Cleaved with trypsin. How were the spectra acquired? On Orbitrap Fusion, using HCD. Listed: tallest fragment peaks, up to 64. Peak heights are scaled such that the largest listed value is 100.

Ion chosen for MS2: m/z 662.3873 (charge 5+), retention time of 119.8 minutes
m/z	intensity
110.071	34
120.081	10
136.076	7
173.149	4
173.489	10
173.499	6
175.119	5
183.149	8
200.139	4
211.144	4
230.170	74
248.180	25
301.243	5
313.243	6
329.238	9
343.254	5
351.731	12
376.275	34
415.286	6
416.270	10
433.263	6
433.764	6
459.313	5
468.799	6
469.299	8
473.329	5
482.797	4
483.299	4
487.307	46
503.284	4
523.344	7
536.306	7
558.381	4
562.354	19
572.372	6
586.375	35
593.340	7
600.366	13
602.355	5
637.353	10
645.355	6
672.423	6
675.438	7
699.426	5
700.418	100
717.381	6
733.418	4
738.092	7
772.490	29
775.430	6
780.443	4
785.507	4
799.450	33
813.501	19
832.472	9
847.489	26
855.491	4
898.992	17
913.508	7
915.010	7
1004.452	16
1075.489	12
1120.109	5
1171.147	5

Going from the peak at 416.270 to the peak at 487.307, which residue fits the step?
For a gap of 71.037, the match is alanine (A), with residue mass 71.037.

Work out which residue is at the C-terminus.
K (lysine).

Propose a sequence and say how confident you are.
[TMT6plex]-VSAVNIVGQGK[TMT6plex]PSFC[Carbamidomethyl]TK[TMT6plex]PITC[Carbamidomethyl]K[TMT6plex] (confidence 99%)

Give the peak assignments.
120.081 F immonium, 183.149 internal PI-CO, 211.144 internal PI, 230.170 intact tag, 301.243 a1, 329.238 b1, 376.275 y1, 415.286 internal GK[TMT6plex], 416.270 b2, 459.313 a3, 469.299 b3-H2O, 487.307 b3, 536.306 y2, 558.381 a4, 586.375 b4, 600.366 internal GQGK[TMT6plex], 637.353 y3, 672.423 a5, 700.418 b5, 733.418 y8²⁺, 780.443 y14³⁺, 785.507 a6, 799.450 y15³⁺, 813.501 b6, 832.472 y16³⁺, 847.489 y5, 898.992 y11²⁺

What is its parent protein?
Titin (A0A480SN35), residues 11566 to 11587; number of other genes with the same peptide: 19.

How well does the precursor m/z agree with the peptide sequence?
The theoretical value, m/z 662.3866, yields a relative error of +1.0 ppm.

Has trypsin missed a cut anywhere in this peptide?
No site was missed.

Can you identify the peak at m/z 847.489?
The ion at m/z 847.489 is y5, corresponding to the last 5 residues (PITCK), charge 1+.